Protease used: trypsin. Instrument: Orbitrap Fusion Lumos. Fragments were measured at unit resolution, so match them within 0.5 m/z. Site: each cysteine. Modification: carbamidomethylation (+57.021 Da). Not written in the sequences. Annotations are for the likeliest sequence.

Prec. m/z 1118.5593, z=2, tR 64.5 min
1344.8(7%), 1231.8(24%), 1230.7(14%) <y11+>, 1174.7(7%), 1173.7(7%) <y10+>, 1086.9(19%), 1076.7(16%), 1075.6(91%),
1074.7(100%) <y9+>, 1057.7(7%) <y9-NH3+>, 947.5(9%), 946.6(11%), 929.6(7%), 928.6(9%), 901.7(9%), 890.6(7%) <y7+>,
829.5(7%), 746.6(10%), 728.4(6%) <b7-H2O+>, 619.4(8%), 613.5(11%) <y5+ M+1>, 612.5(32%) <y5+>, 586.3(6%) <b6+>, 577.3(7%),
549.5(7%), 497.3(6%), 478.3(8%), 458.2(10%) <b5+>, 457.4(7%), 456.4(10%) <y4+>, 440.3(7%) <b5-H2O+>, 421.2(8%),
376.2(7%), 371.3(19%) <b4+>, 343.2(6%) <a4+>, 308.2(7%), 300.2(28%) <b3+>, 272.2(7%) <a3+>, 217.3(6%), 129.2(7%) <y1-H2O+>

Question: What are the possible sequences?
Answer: ADLASQCM(ox)LGVPSYDRPLVK
Chance of being right: 99%

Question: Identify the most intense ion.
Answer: The peak at m/z 1074.7 is y9+: the last 9 residues (PSYDRPLVK), charge 1+.

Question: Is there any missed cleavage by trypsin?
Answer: There are none.

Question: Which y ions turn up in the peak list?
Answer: y4, y5, y7, y9, y10 and y11.

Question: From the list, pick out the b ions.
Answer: b3, b4, b5 and b6.